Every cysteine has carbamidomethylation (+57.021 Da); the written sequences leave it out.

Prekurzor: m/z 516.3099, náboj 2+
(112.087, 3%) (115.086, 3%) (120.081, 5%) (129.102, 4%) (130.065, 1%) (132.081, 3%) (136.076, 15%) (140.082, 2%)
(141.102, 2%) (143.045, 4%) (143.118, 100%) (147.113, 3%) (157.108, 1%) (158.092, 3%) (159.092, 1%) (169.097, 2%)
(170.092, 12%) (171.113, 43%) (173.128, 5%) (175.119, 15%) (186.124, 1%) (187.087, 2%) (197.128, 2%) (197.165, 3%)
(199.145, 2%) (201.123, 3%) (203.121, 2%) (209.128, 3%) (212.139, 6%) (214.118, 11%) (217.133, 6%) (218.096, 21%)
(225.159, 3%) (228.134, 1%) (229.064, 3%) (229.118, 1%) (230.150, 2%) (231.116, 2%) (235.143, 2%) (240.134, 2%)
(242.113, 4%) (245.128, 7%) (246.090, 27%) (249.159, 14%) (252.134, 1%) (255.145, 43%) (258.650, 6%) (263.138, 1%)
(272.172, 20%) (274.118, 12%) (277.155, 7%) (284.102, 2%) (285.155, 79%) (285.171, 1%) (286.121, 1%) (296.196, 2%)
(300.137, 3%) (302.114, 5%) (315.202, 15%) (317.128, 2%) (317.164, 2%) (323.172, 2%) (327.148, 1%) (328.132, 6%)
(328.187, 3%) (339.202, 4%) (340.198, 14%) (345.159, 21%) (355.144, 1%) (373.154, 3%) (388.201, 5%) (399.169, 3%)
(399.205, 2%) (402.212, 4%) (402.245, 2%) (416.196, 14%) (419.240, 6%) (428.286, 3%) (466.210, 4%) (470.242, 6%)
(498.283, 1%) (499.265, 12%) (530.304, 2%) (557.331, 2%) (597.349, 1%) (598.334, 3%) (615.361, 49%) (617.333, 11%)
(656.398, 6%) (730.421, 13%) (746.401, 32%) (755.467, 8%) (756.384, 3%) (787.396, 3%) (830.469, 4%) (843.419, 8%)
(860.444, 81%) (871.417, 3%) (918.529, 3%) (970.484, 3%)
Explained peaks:
147.11,y(1) +K
315.20,y(3) +PA
428.29,y(4) +L
557.33,y(5) +E
656.40,y(6) +V
755.47,y(7) +V
918.53,y(8) +Y
277.16,b(2) +IY
129.10,y(1)-H2O
201.12,y(2)-NH3
249.16,a(2)
136.08,imm. Y
Best hit: IYVVELPAK
Posterior probability: 90%
Precursor mass error: -1.0 ppm; Matched intensity: 9%; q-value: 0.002; Protein: Neural cell adhesion molecule L1 (L1CAM, A0A3Q1MLS9); Location: 557-565; Taxon: Bos taurus; Observed mass: 1030.605 Da; Peptide ends: one end was not made by the enzyme

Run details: Taxonomy: Bos taurus. Rod outer segments in LiP buffer, calmodulin titration, 5 min proteinase K or water, boiled, deoxycholate, TCEP/iodoacetamide, trypsin/Lys-C, C18 cleanup; Easy-nLC 1200 C18 120 min gradient, Orbitrap Exploris 480, 41-window DIA; pooled DDA for library. Conditions of this sample: material: rod outer segment membranes. Protein cleavage by trypsin. Acquired on Orbitrap Exploris 480 with HCD.